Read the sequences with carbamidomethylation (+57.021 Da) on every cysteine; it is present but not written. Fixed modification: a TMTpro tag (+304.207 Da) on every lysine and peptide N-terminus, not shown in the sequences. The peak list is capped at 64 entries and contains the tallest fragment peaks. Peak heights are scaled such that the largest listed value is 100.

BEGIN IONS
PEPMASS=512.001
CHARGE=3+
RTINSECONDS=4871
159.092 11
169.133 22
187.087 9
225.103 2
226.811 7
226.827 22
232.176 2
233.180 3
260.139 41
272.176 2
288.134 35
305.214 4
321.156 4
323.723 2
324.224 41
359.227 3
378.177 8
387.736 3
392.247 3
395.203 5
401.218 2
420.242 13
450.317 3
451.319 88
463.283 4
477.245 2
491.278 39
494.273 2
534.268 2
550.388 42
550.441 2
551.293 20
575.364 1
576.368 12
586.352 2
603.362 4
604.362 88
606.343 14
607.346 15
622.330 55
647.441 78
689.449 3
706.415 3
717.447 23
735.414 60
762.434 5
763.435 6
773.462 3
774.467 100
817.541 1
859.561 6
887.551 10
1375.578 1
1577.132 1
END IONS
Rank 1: DALLGLPVK 99%
Monoisotopic mass: 1532.9787 Da
Explained intensity: 59%
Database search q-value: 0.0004
Residues the ladder does not order: none
Ion assignments: y1 at 451.319, y2 at 550.388, y3 at 647.441, y3²⁺ at 324.224, y5 at 817.541, b1 at 420.242, b2 at 491.278, b3 at 604.362, b4 at 717.447, b5 at 774.467, b6 at 887.551, b3-H2O at 586.352, a1 at 392.247, a2 at 463.283, a3 at 576.368, a4 at 689.449, a6 at 859.561, intact tag at 305.214

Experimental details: The sample was digested using trypsin. MS used: Orbitrap Fusion Lumos.